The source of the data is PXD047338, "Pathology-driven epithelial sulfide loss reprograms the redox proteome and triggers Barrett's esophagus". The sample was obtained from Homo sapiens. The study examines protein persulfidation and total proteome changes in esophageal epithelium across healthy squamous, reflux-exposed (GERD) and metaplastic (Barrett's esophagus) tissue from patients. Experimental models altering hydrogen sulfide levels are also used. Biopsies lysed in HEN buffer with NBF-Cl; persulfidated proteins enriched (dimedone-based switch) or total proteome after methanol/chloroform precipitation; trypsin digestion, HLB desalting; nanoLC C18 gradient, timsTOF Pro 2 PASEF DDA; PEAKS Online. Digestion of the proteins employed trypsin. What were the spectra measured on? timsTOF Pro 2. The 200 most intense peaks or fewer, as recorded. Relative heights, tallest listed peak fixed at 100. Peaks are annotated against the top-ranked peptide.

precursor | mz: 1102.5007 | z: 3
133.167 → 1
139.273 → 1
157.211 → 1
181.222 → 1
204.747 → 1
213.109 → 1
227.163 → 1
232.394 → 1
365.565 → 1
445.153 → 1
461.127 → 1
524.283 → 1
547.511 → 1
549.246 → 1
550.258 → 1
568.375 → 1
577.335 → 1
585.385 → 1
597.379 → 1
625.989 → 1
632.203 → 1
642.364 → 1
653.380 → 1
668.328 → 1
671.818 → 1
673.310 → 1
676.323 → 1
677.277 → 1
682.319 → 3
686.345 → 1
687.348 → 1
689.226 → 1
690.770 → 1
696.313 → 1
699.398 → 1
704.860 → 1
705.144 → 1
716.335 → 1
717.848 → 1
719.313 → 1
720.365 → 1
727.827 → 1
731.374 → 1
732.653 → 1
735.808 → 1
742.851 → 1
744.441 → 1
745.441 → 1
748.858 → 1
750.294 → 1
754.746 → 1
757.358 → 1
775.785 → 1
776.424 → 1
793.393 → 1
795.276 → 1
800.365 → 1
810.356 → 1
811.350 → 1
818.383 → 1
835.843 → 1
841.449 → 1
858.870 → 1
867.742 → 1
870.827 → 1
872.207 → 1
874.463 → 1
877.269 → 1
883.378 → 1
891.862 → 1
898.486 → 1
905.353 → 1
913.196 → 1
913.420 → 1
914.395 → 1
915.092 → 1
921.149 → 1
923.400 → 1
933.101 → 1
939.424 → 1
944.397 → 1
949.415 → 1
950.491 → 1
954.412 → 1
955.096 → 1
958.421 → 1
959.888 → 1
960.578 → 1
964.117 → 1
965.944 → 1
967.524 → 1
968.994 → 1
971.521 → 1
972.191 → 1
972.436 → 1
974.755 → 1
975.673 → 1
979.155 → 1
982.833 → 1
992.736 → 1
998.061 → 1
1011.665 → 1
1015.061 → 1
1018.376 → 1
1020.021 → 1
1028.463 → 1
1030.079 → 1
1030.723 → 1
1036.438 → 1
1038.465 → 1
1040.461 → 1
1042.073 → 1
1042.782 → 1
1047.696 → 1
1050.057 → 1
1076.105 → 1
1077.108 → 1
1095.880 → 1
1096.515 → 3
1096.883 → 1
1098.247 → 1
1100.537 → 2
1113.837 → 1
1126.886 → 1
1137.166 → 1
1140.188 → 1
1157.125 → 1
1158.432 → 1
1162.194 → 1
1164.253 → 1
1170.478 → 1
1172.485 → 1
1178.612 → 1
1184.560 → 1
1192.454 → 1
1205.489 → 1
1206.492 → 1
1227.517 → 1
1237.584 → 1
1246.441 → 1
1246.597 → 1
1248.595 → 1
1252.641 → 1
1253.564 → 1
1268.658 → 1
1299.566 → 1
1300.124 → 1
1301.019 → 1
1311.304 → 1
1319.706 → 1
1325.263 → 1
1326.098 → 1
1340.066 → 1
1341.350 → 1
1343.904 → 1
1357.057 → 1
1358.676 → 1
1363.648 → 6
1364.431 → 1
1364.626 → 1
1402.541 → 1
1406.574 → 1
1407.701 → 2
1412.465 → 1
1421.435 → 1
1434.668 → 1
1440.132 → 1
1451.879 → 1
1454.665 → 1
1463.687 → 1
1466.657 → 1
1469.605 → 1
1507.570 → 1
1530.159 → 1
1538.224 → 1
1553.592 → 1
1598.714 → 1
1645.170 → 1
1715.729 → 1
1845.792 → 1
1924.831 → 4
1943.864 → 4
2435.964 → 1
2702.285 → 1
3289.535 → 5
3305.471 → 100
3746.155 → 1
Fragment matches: y5 at 549.25 | b7-H2O at 668.33 | y12-H2O²⁺ at 673.31 | b14-H2O²⁺ at 676.32 | y12²⁺ at 682.32 | b7 at 686.35 | b7 M+1 at 687.35 | y6 at 696.31 | b15²⁺ at 742.85 | b16²⁺ at 800.37 | y7 at 810.36 | y8 at 939.42 | b10-NH3 at 950.49 | b10 at 967.52 | y9 at 1038.47 | precursor-H2O³⁺ at 1096.52 | y22²⁺ at 1205.49 | b13-NH3 at 1237.58 | y11-H2O at 1248.60 | y12 at 1363.65 | b15-H2O at 1466.66 | b19-H2O at 1924.83 | precursor at 3305.47
First choice: QSVDGKAPLATGEDDDDEVPDLVENFDEASK
Probability: 60%
Lower-ranked matches: -